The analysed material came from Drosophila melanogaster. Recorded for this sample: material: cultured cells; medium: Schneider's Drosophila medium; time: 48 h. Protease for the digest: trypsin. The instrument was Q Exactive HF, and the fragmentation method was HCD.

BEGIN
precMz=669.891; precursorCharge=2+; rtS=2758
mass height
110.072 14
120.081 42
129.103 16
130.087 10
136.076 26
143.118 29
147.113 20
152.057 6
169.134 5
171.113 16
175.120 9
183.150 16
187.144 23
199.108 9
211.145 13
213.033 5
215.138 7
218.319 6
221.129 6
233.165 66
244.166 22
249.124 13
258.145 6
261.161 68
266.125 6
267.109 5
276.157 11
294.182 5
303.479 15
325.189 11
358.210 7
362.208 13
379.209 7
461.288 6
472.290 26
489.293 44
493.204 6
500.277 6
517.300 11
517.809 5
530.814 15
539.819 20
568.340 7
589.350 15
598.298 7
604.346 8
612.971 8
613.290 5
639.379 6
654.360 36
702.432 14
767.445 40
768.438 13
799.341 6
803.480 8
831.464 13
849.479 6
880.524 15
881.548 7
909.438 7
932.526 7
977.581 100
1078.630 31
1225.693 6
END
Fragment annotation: 147.11: y1, 276.16: y2, 517.30: y4, 654.36: y5, 767.45: y6, 880.52: y7, 977.58: y8, 489.29: y8++, 1078.63: y9, 539.82: y9++, 1225.69: y10, 261.16: b2, 362.21: b3, 129.10: y1-H2O, 130.09: y1-NH3, 258.15: y2-H2O, 500.28: y4-NH3, 530.81: y9-H2O++, 604.35: y10-H2O++, 233.17: a2, 171.11: int TP-CO, 183.15: int PI-CO, 199.11: int TP, 211.15: int PI, 221.13: int FT-CO, 249.12: int FT, 266.13: int HQ, 379.21: int LHQ, 461.29: int PILH, 589.35: int PILHQ, 702.43: int PILHQI, 110.07: immonium H, 120.08: immonium F
Top candidate: IFTPILHQIEK
Confidence: confident, 99%
Chemical formula: C64H103N15O16; Theoretical neutral mass: 1337.7707 Da; Backbone bonds with an ion: 9 of 10; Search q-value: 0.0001; From protein: Glucose-6-phosphate 1-dehydrogenase (G6pd, P12646); Position in protein: 469-479; Protein's organism: Drosophila melanogaster; Stretches of unproven order: Q8-I9